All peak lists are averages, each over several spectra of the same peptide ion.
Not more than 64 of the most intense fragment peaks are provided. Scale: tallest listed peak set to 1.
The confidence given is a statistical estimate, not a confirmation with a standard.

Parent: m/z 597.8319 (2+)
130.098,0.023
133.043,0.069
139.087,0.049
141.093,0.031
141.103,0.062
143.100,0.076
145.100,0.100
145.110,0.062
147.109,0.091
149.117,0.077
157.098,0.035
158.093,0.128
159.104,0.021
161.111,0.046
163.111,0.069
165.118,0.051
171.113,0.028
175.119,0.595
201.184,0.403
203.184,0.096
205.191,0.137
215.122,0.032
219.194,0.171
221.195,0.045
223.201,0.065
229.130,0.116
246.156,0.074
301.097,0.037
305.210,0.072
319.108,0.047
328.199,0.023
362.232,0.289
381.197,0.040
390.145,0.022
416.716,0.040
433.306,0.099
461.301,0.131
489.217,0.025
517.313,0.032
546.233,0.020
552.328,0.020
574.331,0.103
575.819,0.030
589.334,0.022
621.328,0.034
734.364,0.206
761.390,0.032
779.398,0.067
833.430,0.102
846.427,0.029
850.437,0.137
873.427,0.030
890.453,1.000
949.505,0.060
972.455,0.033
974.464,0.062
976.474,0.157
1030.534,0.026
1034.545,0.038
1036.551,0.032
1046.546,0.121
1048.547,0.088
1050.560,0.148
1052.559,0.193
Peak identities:
ion	m/z
y1 +R	175.119
y2 +A	246.156
y5 +TAV	517.313
y6 +G	574.331
y7 +C(cam)	734.364
y8 +V	833.430
b1 +(itraq8)-G	362.232
b2 +V	461.301
b3 +C(cam)	621.328
b5 +GT	779.398
b6 +A	850.437
b7 +V	949.505
y1-NH3	158.093
y2-NH3	229.130
y3-NH3	328.199
b5-H2O	761.390
a2	433.306
int C(cam)GT-H2O	301.097
int C(cam)GT	319.108
int C(cam)GTA	390.145
Imm-C(cam)	133.043
tag ion	305.210
Best candidate: (itraq8)-GVC(cam)GTAVAR, confident
Mods: an iTRAQ 8-plex tag on the N-terminus and carbamidomethylation on C3
Formula: C42[13C]7H87N16[15N]O15S
Explained intensity: 39%
Protein: Free methionine-R-sulfoxide reductase (msrC, P76270)

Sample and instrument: Organism(s): Escherichia coli. MS2 fragmentation method: HCD.